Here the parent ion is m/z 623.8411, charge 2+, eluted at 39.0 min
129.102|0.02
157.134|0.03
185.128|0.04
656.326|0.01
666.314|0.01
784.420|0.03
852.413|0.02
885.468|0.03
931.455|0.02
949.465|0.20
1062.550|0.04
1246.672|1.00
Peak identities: {"1246.67": "prec", "949.47": "y9", "185.13": "b2", "1062.55": "y10", "157.13": "a2", "784.42": "b8", "931.46": "y9-H2O", "656.33": "b7"}
Top candidate: LALGGEDKMITV (weak) or ALLPSVKEDKM[Oxidation] (weak)
Observed mass: 1245.668 Da

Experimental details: Source species: Homo sapiens. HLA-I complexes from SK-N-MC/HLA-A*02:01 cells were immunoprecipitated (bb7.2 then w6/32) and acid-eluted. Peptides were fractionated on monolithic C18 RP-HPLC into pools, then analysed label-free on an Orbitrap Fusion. These are peptides measured without any protease digest. These spectra were measured on Orbitrap Fusion.